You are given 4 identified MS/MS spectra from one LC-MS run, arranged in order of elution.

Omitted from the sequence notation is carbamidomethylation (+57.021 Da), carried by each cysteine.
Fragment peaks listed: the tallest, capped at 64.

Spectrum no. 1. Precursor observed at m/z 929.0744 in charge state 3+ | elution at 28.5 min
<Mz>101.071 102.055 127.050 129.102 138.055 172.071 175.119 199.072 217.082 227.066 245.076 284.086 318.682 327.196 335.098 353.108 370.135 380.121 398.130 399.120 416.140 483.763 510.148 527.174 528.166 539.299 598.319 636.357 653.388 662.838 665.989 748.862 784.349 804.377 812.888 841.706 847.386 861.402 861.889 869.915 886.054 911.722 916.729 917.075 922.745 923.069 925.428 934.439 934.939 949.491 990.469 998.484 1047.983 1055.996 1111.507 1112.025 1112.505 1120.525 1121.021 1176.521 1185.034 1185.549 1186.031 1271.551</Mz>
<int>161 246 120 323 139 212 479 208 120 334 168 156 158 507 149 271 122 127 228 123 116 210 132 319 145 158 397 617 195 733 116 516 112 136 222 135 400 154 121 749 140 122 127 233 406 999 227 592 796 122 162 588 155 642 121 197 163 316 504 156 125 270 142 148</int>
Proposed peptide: EDGNEEDKENQGDETQGQQPPQRR via the M+1 peak [highly likely, 90%]
Elemental formula: C108H170N38O49
Taxon: Homo sapiens
Annotation: imm Q 101.071, a1 102.055, internal GN 172.071, y1 175.119, a2 217.082, b2-H2O 227.066, b2 245.076, b3-H2O 284.086, y5-NH3²⁺ 318.682, y5²⁺ 327.196, b4-H2O 398.130, b4-NH3 399.120, b4 416.140, y8²⁺ 483.763, b5-H2O 527.174, y4-NH3 539.299, y10²⁺ 598.319, y5-NH3 636.357, y5 653.388, y11²⁺ 662.838, y13²⁺ 748.862, y14-NH3²⁺ 804.377, y14²⁺ 812.888, y22³⁺ 847.386, y15-NH3²⁺ 861.402, y15²⁺ 869.915, precursor-H2O³⁺ 922.745, precursor-NH3³⁺ 923.069, y16-H2O²⁺ 925.428, y16²⁺ 934.439, y16²⁺ isotope 934.939, y8-NH3 949.491, y17²⁺ 998.484, y18²⁺ 1055.996, y19-H2O²⁺ 1111.507, y19²⁺ 1120.525, y19²⁺ isotope 1121.021, y20-NH3²⁺ 1176.521, y20²⁺ 1185.034

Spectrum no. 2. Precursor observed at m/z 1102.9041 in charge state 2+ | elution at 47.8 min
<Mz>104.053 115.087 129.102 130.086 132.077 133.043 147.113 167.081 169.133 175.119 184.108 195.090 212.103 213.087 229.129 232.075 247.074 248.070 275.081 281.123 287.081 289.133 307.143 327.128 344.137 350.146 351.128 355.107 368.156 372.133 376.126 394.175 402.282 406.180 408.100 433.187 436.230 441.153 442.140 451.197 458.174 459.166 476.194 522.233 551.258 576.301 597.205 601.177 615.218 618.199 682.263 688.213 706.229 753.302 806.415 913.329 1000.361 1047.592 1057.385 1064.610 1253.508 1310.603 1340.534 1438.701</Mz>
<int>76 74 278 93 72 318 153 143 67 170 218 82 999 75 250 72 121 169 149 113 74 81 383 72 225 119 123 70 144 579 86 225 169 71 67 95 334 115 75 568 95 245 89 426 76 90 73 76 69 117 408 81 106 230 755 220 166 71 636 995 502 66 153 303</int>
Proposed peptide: MDPNCSCSPVGSCACAGSCK [almost certain, 99%]
Elemental formula: C81H133N27O33S6
Taxon: Homo sapiens
Annotation: imm M 104.053, y1-H2O 129.102, y1-NH3 130.086, imm C(cam) 133.043, y1 147.113, b2 247.074, y2-H2O 289.133, y2 307.143, internal DPN 327.128, internal PNC 372.133, internal GSCA 376.126, y3 394.175, internal CSC 408.100, y4-H2O 433.187, y4 451.197, b4 458.174, internal PNCS 459.166, y5 522.233, b5-NH3 601.177, b5 618.199, y6 682.263, b6-NH3 688.213, internal PNCSCS 706.229, y7 753.302, y8 913.329, y9 1000.361, y10 1057.385, y12 1253.508, y13 1340.534

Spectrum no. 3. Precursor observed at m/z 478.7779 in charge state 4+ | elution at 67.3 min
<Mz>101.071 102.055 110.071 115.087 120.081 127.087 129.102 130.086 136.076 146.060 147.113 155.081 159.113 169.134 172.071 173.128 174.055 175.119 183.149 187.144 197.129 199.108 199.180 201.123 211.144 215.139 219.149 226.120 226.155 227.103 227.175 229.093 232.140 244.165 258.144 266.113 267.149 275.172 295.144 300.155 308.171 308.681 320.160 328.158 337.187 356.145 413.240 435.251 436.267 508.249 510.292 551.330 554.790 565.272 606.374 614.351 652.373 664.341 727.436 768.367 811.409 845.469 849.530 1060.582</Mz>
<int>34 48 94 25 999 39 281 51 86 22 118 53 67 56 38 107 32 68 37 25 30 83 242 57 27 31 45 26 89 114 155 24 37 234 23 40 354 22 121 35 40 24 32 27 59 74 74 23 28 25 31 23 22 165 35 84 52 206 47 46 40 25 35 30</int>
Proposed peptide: LLEGPVPEEVGLKGHLPK [highly likely, 90%]
Elemental formula: C88H146N22O25
Taxon: Homo sapiens
Annotation: imm E 102.055, imm H 110.071, y1-H2O 129.102, y1-NH3 130.086, y1 147.113, a2 199.180, y2-H2O 226.155, b2 227.175, y2 244.165, internal LEG 300.155, internal GHL 308.171, internal PEE 356.145, b4 413.240, y12³⁺ 435.251, internal LKGH 436.267, b5 510.292, y5 551.330, y12²⁺ 652.373, y8 849.530

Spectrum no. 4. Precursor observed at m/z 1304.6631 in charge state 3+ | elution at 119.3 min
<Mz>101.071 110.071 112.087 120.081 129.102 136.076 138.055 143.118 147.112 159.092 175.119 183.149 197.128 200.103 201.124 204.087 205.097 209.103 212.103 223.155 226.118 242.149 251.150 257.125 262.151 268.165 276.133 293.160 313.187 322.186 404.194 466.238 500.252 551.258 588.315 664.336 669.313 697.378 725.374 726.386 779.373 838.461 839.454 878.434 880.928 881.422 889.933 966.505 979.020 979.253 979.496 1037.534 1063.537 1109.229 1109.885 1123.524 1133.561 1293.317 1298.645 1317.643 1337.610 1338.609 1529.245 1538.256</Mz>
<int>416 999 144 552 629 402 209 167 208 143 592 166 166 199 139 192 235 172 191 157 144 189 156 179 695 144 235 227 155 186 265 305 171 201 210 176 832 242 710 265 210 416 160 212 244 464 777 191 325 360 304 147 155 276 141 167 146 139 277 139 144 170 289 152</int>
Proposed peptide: FGAQLAHIQALISGIEAQLGDVRADSERQNQEYQR [highly likely, 90%]
Elemental formula: C167H267N53O56
Taxon: Homo sapiens
Annotation: imm Q 101.071, imm H 110.071, imm R-NH3 112.087, imm F 120.081, imm Y 136.076, y1 175.119, internal AQ 200.103, internal IS 201.124, b2 205.097, internal AH 209.103, internal HI-CO 223.155, internal QL 242.149, internal HI 251.150, internal GAQ 257.125, b3 276.133, internal AQL 313.187, internal LAH 322.186, b4 404.194, y3 466.238, b5-NH3 500.252, b6 588.315, y10²⁺ 669.313, a7 697.378, b7 725.374, b8 838.461, y14-H2O²⁺ 880.928, y14-NH3²⁺ 881.422, y14²⁺ 889.933, b9 966.505, b10 1037.534, y19-NH3²⁺ 1123.524, precursor-H2O³⁺ 1298.645, y10 1337.610, y10 isotope 1338.609, y27-NH3²⁺ 1529.245

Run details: Species of origin: Homo sapiens. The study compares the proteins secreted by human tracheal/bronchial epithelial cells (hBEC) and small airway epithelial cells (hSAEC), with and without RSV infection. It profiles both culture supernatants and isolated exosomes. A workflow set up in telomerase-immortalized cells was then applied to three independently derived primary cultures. Digestion enzyme: trypsin. Tandem mass spectra were obtained by HCD.